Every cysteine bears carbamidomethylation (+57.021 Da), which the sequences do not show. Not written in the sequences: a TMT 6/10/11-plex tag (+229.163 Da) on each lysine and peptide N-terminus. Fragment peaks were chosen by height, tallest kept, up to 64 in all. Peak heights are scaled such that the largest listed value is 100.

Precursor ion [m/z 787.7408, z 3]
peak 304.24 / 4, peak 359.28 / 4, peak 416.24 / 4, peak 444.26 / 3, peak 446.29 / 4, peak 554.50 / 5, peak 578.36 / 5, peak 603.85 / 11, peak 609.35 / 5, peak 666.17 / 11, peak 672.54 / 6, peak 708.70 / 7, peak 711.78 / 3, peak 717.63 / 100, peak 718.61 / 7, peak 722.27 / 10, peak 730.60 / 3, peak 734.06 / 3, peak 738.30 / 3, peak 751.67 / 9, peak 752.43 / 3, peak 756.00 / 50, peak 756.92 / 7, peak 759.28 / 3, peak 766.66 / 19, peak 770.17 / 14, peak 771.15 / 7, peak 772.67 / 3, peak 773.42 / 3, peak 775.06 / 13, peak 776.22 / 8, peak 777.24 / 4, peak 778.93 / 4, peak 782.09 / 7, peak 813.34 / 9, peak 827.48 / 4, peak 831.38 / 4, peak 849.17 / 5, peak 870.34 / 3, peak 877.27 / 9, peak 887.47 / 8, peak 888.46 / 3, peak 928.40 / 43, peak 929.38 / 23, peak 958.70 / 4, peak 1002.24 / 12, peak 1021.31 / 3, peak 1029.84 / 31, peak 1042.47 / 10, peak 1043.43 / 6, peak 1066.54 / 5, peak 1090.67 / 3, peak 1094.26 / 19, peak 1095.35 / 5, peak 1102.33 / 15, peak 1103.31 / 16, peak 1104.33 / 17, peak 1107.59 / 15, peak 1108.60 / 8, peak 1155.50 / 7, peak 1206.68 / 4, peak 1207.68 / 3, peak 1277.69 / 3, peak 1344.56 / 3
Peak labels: 304.24: y2 | 887.47: y5 | 444.26: y5++ | 1107.59: y7 | 1206.68: y8 | 603.85: y8++ | 717.63: y10++ | 775.06: y11++ | 877.27: y13++ | 958.70: y14++ | 1002.24: y15++ | 359.28: b1 | 446.29: b2 | 609.35: b3 | 666.17: b4 | 813.34: b5 | 928.40: b6 | 1042.47: b7 | 1155.50: b8 | 578.36: b8++ | 1029.84: b14++ | 1094.26: b15++ | 416.24: y3-NH3 | 888.46: y5 isotope | 929.38: b6 isotope | 1043.43: b7 isotope | 1108.60: y7 isotope | 1207.68: y8 isotope
Top hit: ESYGFN(+0.98)NIVGYPKEER
Posterior probability: 98%
Modified residues: deamidation on N6
Precursor error: -2.1 ppm
Intensity explained: 58%
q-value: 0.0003
Precursor neutral mass: 2360.201 Da
Residues the ladder does not order: G10-Y11, P12-E14

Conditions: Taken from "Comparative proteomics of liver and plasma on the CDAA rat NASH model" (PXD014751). organism=Rattus norvegicus. Digested with trypsin. Fragment spectra were generated by CID and measured on Orbitrap Fusion Lumos. Fragments were measured at unit resolution, so match them within 0.5 m/z.